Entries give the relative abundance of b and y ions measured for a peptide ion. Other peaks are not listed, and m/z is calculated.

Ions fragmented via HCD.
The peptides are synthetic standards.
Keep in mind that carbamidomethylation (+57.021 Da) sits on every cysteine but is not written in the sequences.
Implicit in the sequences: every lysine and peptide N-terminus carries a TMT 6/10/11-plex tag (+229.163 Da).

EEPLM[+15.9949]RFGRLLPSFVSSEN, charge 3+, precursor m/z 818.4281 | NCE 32
133.061 : 43 <y1>,
262.103 : 19 <y2>,
349.135 : 19 <y3>,
359.213 : 33 <b1>,
436.167 : 24 <y4>,
488.255 : 100 <b2>,
501.268 : 24 <b6++>,
535.236 : 10 <y5>,
585.308 : 5 <b3>,
681.364 : 24 <b9++>,
698.392 : 10 <b4>,
737.906 : 5 <b10++>,
794.448 : 19 <b11++>,
804.928 : 14 <y14++>,
866.389 : 24 <y8>,
960.024 : 10 <b14++>,
983.514 : 24 <y17++>,
1001.529 : 14 <b6>,
1009.558 : 10 <b15++>,
1053.074 : 5 <b16++>,
1148.597 : 14 <b7>,
1161.112 : 5 <b18++>

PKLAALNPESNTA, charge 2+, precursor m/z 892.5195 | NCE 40
191.103 : 8 <y2>,
526.865 : 42 <b6++>,
583.887 : 100 <b7++>,
618.273 : 5 <y6>,
632.413 : 6 <b8++>,
684.481 : 27 <b2>,
696.934 : 12 <b9++>,
740.450 : 1 <b10++>,
797.565 : 25 <b3>,
868.602 : 40 <b4>,
939.639 : 45 <b5>,
1052.723 : 19 <b6>,
1166.766 : 35 <b7>

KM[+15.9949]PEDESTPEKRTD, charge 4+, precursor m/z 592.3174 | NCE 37
134.045 : 5 <y1>,
235.092 : 8 <y2>,
294.218 : 28 <b1++>,
367.735 : 18 <b2++>,
374.729 : 100 <y4++>,
391.194 : 5 <y3>,
480.783 : 8 <b4++>,
487.777 : 23 <y6++>,
538.297 : 46 <b5++>,
544.935 : 3 <y12+++>,
581.817 : 57 <y8++>,
587.428 : 8 <b1>,
602.818 : 15 <b6++>,
646.334 : 80 <b7++>,
696.858 : 11 <b8++>,
703.852 : 18 <y10++>,
711.392 : 8 <b12+++>,
768.373 : 5 <y11++>,
809.905 : 8 <b10++>,
816.899 : 39 <y12++>,
974.547 : 7 <y6>

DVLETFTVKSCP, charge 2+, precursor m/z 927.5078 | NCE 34
116.071 : 2 <y1>,
276.101 : 6 <y2>,
345.197 : 100 <b1>,
444.266 : 71 <b2>,
557.350 : 59 <b3>,
686.392 : 59 <b4>,
720.391 : 51 <y4>,
746.445 : 90 <b9++>,
787.440 : 33 <b5>,
789.961 : 44 <b10++>,
819.460 : 21 <y5>,
869.976 : 78 <b11++>,
920.507 : 26 <y6>,
934.508 : 20 <b6>,
1035.556 : 26 <b7>,
1067.576 : 19 <y7>,
1134.624 : 14 <b8>,
1168.623 : 27 <y8>,
1297.666 : 19 <y9>,
1410.750 : 15 <y10>,
1491.882 : 3 <b9>,
1509.818 : 9 <y11>

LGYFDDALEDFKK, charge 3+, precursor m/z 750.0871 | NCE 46
343.254 : 88 <b1>,
367.270 : 5 <y2++>,
376.276 : 97 <y1>,
400.276 : 100 <b2>,
440.805 : 48 <y3++>,
498.318 : 9 <y4++>,
562.839 : 4 <y5++>,
563.339 : 80 <b3>,
619.381 : 3 <y6++>,
654.900 : 8 <y7++>,
710.407 : 18 <b4>,
712.414 : 4 <y8++>,
733.534 : 13 <y2>,
825.434 : 42 <b5>,
843.461 : 3 <y10++>,
880.602 : 15 <y3>,
940.461 : 89 <b6>,
953.504 : 2 <y12++>,
995.629 : 7 <y4>,
1011.498 : 21 <b7>,
1237.756 : 4 <y6>,
1253.625 : 4 <b9>,
1308.793 : 2 <y7>,
1368.652 : 12 <b10>,
1423.820 : 1 <y8>,
1515.720 : 1 <b11>

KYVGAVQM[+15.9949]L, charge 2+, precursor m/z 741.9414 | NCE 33
132.102 : 2 <y1>,
279.137 : 14 <y2>,
407.196 : 5 <y3>,
453.794 : 8 <b4++>,
489.313 : 30 <b5++>,
506.264 : 1 <y4>,
538.847 : 42 <b6++>,
587.428 : 7 <b1>,
602.876 : 100 <b7++>,
676.394 : 23 <b8++>,
750.491 : 5 <b2>,
849.560 : 7 <b3>,
906.581 : 5 <b4>,
977.618 : 19 <b5>,
1076.687 : 21 <b6>,
1204.745 : 9 <b7>